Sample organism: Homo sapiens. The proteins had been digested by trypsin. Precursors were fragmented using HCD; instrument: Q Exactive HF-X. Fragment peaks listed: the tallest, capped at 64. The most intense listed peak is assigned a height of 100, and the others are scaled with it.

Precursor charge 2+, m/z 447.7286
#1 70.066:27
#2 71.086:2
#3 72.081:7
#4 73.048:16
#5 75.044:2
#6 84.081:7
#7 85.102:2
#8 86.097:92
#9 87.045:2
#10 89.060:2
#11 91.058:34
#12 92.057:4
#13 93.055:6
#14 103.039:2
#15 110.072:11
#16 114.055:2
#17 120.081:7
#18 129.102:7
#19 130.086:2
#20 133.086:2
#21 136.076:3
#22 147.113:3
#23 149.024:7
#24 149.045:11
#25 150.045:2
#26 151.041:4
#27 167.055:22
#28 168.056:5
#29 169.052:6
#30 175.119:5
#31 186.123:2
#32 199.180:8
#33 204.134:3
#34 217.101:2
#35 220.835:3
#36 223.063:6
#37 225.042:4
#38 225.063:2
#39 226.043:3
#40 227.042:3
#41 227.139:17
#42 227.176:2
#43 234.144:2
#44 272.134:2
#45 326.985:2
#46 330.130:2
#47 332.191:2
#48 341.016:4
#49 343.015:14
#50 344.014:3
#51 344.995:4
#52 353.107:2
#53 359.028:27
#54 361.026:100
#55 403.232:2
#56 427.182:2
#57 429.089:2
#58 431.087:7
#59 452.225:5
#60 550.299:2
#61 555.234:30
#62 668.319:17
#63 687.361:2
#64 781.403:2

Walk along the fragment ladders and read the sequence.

Precursor: m/z 447.7286; charge: 2+; neutral mass: 893.443 Da.

y series, C-terminal residue first, counted from water plus a proton (19.018):
y1 175.119: +156.101 = R
y3 452.225: +277.106 = tentatively N + Y, order unknown
y4 555.234: +103.009 = C
y5 668.319: +113.085 = L/I
y6 781.403: +113.084 = L/I
Last y ion to whole peptide (MH+): 113.05 = A with the terminal +42.01

b ladder, starting at 1.007 for a proton, read from the N-terminus:
b1 114.055: +113.048 = A with the terminal +42.01
b2 227.139: +113.084 = L/I

From these steps alone: [Acetyl]-ALLC[277.106]R. Any L could be I.

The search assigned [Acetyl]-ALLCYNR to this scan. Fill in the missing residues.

277.106 = YN (calculated 277.106)
The peptide's calculated mass is 893.443 Da.

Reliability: very strong, 99%
Marked peaks: 86.097 [L/I immonium], 114.055 [b1], 136.076 [Y immonium], 175.119 [y1], 227.139 [b2], 272.134 [y2-NH3], 452.225 [y3], 555.234 [y4], 668.319 [y5], 781.403 [y6]